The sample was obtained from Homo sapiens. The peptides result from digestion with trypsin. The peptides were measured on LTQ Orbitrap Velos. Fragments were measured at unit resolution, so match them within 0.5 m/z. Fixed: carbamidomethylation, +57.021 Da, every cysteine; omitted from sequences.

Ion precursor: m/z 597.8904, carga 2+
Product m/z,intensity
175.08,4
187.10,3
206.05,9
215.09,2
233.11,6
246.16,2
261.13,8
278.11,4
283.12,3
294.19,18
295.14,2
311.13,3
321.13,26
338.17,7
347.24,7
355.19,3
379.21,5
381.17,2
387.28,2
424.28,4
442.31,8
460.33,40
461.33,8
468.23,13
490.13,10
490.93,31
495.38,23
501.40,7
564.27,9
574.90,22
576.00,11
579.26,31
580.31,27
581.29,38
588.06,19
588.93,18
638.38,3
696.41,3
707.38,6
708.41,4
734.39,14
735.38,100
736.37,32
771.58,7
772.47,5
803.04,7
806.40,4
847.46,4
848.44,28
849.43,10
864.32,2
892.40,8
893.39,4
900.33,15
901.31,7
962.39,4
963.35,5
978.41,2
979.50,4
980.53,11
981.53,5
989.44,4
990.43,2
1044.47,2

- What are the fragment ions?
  {"a2": 187.10, "b2": 215.09, "b3": 347.24, "b4-H2O": 442.31, "b4": 460.33, "b4 iso1": 461.33, "y9²⁺": 490.93, "y6": 638.38, "y7": 735.38, "y7 iso1": 736.37, "y8": 848.44, "y8 iso1": 849.43, "y9": 980.53, "y9 iso1": 981.53, "b10": 1044.47}

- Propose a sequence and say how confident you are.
  TLK[Label:2H(4)]IPAMTIAK[Label:2H(4)]
Chance of being right: 0.98

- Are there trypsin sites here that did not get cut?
  No site was missed.

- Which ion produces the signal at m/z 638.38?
  The ion y6 accounts for m/z 638.38: the last 6 residues (AMTIAK), charge 1+.

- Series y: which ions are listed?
  y6, y7, y8 and y9.